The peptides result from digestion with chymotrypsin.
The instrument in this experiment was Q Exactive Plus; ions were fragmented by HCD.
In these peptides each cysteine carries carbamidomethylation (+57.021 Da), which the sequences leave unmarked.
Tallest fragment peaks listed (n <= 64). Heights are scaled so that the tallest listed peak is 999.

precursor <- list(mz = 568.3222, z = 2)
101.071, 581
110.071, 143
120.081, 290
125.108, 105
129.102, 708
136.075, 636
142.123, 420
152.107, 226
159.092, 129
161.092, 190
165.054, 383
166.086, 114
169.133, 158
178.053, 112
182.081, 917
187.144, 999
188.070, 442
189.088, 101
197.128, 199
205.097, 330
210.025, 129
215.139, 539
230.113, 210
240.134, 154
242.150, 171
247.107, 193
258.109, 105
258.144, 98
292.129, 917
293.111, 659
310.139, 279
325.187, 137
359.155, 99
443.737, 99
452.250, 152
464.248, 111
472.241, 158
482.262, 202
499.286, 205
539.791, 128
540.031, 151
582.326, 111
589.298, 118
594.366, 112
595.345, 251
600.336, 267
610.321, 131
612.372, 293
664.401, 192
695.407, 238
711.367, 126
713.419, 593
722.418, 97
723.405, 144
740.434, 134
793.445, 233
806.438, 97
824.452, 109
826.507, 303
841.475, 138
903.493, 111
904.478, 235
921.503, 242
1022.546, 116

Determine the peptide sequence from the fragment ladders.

Neutral precursor mass: 1134.630 Da, from m/z 568.3222 at charge 2+.

Series: y; read from: C-terminus; start: water plus a proton (19.018):
y1 182.081: +163.063 = Y
y2 310.139: +128.058 = Q
y 664.401: +354.262 = a stretch of undetermined residues
y 793.445: +129.044 = E
y 921.503: +128.058 = Q
y 1022.546: +101.043 = T
Between the last y ion and the whole peptide (MH+): 113.09 = L/I

b series, read from the N-terminus, starting from a proton (1.007):
b2 215.139: +214.132 = a gap that may be L/I + T (this step gives no order)
b4 472.241: +257.102 = a gap that may be A + W, or C(+57.02) + P, or E + Q (this step gives no order)
b5 600.336: +128.095 = K
b6 713.419: +113.083 = L/I
b7 826.507: +113.088 = L/I
Step from the last b ion to MH+ less water: 291.12 = a gap that may be Q + Y (this step gives no order)

We match the spectrum to LTQEKLIQY, calculated mass 1134.628 Da. Note that the steps do not separate L from I.

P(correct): 0.99
Marked peaks:
Q immonium: 101.071
Y immonium: 136.075
y1: 182.081
a2: 187.144
b2-H2O: 197.128
b2: 215.139
int TQ: 230.113
int EK-H2O: 240.134
int IQ: 242.150
int QE: 258.109
int EK: 258.144
y2-H2O: 292.129
y2-NH3: 293.111
y2: 310.139
b3-H2O: 325.187
int TQE: 359.155
y7-H2O²⁺: 452.250
b4: 472.241
int QEKL: 499.286
b5-H2O: 582.326
b5: 600.336
y5: 664.401
b6-H2O: 695.407
b6: 713.419
y6: 793.445
b7: 826.507
y7-H2O: 903.493
y7-NH3: 904.478
y7: 921.503
y8: 1022.546